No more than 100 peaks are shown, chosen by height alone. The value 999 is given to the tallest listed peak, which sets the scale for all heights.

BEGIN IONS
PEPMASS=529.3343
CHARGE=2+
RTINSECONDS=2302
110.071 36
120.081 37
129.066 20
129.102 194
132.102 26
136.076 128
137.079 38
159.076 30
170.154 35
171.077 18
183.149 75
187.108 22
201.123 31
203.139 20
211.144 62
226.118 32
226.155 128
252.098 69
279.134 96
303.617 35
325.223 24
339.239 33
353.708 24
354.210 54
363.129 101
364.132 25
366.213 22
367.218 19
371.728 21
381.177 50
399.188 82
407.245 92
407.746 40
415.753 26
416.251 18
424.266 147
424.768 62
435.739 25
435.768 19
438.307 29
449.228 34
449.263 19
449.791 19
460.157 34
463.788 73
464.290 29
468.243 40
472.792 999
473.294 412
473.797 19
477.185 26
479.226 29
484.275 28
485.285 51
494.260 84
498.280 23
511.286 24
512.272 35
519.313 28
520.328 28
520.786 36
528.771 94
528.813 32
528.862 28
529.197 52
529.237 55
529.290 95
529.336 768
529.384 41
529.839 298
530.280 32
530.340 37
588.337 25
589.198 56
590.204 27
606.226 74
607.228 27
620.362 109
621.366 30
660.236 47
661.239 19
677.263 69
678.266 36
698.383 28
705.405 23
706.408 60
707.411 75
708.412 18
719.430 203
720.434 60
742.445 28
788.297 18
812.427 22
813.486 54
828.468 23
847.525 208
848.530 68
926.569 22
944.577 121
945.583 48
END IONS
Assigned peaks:
472.79: y9²⁺
529.34: p²⁺
473.29: y9²⁺ iso1
529.84: p²⁺ iso1
847.53: y8
719.43: y7
424.27: y8²⁺
226.16: PK internal
944.58: y9
620.36: y6
183.15: a2
463.79: b9²⁺
848.53: y8 iso1
424.77: y8²⁺ iso1
211.14: b2
720.43: y7 iso1
945.58: y9 iso1
530.34: p²⁺ iso2
339.24: b3
201.12: VT internal
159.08: SA internal
621.37: y6 iso1
438.31: b4
464.29: b9²⁺ iso1
520.33: p-H2O²⁺
519.31: y5
415.75: y8-NH3²⁺
132.10: y1
325.22: b6-H2O²⁺
926.57: b9
203.14: y2
473.80: y9²⁺ iso2
416.25: y8-NH3²⁺ iso1
Proposed sequence: IPKVTKTSAL
Confidence in the match: 0.99
Not ruled out: none
Molecular formula: C48H88N12O14
Calculated monoisotopic mass: 1056.6543 Da
Cleavages seen: 7 of 9
Organism: Homo sapiens
Precursor neutral mass: 1056.654 Da

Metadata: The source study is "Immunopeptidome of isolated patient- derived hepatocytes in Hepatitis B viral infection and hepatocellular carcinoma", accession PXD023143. This one is from Homo sapiens. Sample details: extract: HLA-I bound peptides (immunoprecipitation). A protease was not used on the sample before the peptides were measured. Mass spectrometer: Orbitrap Fusion Lumos. Fragmentation method: HCD.